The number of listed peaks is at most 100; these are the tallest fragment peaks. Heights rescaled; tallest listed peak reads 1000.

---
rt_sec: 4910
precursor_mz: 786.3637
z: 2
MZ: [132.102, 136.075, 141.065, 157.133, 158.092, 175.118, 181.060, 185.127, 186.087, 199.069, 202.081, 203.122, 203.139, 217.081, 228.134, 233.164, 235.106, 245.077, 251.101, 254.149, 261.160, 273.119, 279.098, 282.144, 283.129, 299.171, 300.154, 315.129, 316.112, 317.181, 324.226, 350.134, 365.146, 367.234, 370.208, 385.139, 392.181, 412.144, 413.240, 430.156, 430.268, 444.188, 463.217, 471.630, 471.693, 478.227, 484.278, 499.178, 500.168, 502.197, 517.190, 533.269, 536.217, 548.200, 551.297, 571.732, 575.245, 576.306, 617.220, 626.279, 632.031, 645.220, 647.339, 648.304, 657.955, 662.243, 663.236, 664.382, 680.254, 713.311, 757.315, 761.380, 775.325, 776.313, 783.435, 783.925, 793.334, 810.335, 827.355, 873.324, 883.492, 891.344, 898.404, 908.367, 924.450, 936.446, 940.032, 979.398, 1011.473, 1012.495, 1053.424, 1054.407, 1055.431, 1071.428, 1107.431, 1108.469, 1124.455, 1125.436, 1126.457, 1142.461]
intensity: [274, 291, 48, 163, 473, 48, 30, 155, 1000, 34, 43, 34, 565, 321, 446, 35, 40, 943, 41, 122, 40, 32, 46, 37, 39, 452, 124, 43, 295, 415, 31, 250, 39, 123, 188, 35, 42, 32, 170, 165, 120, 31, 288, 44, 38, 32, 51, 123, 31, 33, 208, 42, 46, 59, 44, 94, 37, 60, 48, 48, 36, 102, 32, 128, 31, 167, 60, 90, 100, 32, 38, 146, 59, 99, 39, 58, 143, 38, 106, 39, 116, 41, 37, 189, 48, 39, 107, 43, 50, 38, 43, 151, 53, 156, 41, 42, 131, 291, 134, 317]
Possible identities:
  DEANSYLDYAINAL [almost certain]
Elemental formula: C69H102N16O26
Monoisotopic mass: 1570.7151 Da
Precursor mass error: -1.4 ppm
Cleavages seen: 12 of 13
Residues the ladder does not order: D1-E2
Interpreted peaks: {"y1": 132.102, "immonium Y": 136.075, "internal AN-CO": 158.092, "y2-H2O": 185.127, "internal AN": 186.087, "internal NS": 202.081, "y2": 203.139, "a2": 217.081, "internal IN": 228.134, "internal YA": 235.106, "b2": 245.077, "internal SY": 251.101, "internal ANS": 273.119, "internal DY": 279.098, "y3-H2O": 299.171, "y3-NH3": 300.154, "internal EAN": 315.129, "b3": 316.112, "y3": 317.181, "internal DYA": 350.134, "internal NSY": 365.146, "internal AINA": 370.208, "internal YLD": 392.181, "b4-H2O": 412.144, "y4-NH3": 413.240, "b4": 430.156, "y4": 430.268, "internal LDYA": 463.217, "internal NSYL": 478.227, "y5-NH3": 484.278, "b5-H2O": 499.178, "b5": 517.190, "y6-NH3": 647.339, "b6-H2O": 662.243, "b6": 680.254, "y7-H2O": 761.380, "b7-H2O": 775.325, "b7-NH3": 776.313, "b7": 793.334, "b8-NH3": 891.344, "b8": 908.367, "b9-H2O": 1053.424, "b9-NH3": 1054.407, "b9": 1071.428, "b10-H2O": 1124.455, "b10-NH3": 1125.436, "b10": 1142.461}

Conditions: organism=Synechocystis sp. PCC 6803 substr. GT-S. The study aims to model the structure of the cyanobacterial phycobilisome core and its coupling to the photosystems. Isolated phycobilisome core preparations were cross-linked with an isotope-coded cross-linker, and the cross-links were identified by mass spectrometry. The cross-link restraints were combined with homology modeling. The sample: treatment: BS3 chemical cross-linking. Protease for the digest: trypsin. These spectra were measured on Q Exactive HF.